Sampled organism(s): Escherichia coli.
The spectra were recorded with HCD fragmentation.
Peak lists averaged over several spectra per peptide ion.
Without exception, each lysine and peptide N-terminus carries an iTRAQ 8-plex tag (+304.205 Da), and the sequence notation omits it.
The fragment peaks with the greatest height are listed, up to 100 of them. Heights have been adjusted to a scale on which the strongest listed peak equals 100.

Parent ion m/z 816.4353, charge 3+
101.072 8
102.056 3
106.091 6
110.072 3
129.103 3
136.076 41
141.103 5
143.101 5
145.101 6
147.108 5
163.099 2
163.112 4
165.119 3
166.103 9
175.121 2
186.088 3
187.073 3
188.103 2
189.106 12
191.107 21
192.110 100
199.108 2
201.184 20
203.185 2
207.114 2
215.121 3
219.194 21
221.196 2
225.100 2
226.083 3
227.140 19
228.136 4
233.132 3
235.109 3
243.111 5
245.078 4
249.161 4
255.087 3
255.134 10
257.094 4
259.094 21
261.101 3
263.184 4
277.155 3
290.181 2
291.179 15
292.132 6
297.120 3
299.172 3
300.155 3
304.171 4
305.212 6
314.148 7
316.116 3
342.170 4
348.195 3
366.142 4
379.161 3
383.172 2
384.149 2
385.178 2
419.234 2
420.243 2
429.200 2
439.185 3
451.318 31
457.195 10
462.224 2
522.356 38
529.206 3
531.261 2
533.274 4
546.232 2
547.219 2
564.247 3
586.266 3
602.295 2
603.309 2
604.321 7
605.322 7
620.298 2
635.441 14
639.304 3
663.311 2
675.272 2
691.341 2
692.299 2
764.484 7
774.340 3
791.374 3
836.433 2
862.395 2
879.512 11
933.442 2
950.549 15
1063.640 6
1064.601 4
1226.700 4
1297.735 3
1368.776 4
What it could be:
- Q(pyro)N(deam)ASYQVAAYLADEIAK - near certain
Elemental formula: C96[13C]14H171N25[15N]2O35 | Explained intensity: 30% | Backbone bonds with an ion: 10 of 16
Peak labels:
136.076	Y immonium
522.356	y2
451.318	y1
950.549	y6
635.441	y3
879.512	y5
101.072	Q immonium
764.484	y4
1063.640	y7
305.212	whole tag
1226.700	y8
1368.776	y10
316.116	int. ADE
300.155	int. LAD
1297.735	y9
379.161	int. SYQ
102.056	E immonium
299.172	int. QVA
348.195	int. AYL
419.234	int. AAYL
429.200	int. LADE